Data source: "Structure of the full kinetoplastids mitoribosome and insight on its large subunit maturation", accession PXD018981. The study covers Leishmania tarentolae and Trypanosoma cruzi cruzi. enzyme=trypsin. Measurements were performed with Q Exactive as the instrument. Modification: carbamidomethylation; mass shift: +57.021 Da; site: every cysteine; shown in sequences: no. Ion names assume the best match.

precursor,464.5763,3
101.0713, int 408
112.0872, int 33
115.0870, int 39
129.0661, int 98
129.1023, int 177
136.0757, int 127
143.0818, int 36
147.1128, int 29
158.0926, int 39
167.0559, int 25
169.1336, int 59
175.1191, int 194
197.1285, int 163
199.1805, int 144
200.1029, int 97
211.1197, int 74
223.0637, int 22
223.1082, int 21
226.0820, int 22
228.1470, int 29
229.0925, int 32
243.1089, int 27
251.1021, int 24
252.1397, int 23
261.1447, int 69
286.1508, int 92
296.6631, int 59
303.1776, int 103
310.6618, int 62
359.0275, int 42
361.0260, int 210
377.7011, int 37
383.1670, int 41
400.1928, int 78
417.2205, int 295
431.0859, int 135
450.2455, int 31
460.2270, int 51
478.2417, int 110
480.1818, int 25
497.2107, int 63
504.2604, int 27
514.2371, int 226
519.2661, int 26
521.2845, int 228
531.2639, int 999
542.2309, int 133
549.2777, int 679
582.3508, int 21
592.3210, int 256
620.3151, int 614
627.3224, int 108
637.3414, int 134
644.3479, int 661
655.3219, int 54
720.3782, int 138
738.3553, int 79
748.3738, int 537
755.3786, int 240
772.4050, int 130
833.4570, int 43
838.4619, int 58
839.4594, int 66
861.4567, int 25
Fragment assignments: 175.12 -> y1, 303.18 -> y2, 417.22 -> y3, 531.26 -> y4, 644.35 -> y5, 772.41 -> y6, 228.15 -> b2, 478.24 -> b4, 549.28 -> b5, 620.32 -> b6, 310.66 -> b6^2+, 748.37 -> b7, 861.46 -> b8, 158.09 -> y1-17, 286.15 -> y2-17, 400.19 -> y3-17, 514.24 -> y4-17, 627.32 -> y5-17, 755.38 -> y6-17, 211.12 -> b2-17, 460.23 -> b4-18, 450.25 -> a4, 521.28 -> a5, 592.32 -> a6, 720.38 -> a7, 115.09 -> AA-28 internal, 143.08 -> AA internal, 200.10 -> AQ internal, 223.11 -> YS-28 internal, 229.09 -> NN internal, 243.11 -> NQ internal, 251.10 -> YS internal, 101.07 -> Q immonium, 112.09 -> R-17 immonium, 136.08 -> Y immonium
Suggested sequence: ARYSAAQLNNQR
Estimated probability: 99%
PTMs: none; Formula: C57H94N22O19; Calculated mass: 1390.7066 Da; Mass error: +0.4 ppm; Explained intensity: 77%; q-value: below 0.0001; Source protein: Uncharacterized protein (LtaPh_2209500, A0A640KGX4); Location: 592-603; Taxon: Leishmania tarentolae; Observed mass: 1390.707 Da